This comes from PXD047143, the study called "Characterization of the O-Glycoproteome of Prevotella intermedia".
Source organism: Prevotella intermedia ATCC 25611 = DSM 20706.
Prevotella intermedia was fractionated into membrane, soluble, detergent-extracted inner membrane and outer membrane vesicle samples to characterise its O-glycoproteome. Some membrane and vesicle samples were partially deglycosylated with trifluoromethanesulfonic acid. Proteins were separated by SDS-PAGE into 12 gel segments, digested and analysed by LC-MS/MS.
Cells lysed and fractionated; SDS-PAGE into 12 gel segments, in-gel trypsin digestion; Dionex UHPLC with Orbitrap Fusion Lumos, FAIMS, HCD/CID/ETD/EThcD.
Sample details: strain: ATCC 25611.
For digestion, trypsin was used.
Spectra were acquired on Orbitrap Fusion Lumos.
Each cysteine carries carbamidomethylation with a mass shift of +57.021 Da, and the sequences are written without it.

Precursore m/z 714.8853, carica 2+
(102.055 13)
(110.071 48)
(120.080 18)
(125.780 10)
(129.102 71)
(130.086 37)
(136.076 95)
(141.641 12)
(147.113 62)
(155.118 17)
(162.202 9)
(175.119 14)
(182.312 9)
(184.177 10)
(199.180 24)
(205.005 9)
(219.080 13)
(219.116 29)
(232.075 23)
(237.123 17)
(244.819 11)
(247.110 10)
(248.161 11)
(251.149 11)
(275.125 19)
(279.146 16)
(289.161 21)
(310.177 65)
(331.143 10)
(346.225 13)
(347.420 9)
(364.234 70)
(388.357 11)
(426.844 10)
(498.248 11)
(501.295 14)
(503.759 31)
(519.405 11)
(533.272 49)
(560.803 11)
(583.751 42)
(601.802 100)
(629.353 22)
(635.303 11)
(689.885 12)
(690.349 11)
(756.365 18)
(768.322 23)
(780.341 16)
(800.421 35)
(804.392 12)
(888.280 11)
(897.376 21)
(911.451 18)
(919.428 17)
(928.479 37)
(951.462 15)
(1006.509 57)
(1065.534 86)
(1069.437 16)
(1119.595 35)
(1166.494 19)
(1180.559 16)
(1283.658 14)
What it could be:
- IIHHQFTELYK	0.99
Modified residues: none | Molecular formula: C68H101N17O17 | Monoisotopic mass: 1427.7561 Da | Precursor mass error: -0.1 ppm | Matched intensity: 63% | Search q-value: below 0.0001 | Order taken from the database: F6-E8
Labelled peaks: y9^2 601.802; imm Y 136.076; y8 1065.534; y1-H2O 129.102; b3 364.234; y2 310.177; y1 147.113; b8 1006.509; y8^2 533.272; imm H 110.071; y1-NH3 130.086; y7 928.479; b9 1119.595; y6 800.421; b8^2 503.759; a2 199.180; b5 629.353; int HH 275.125; imm F 120.080; y7-NH3 911.451; b4 501.295; b3-H2O 346.225; imm E 102.055; int IH 251.149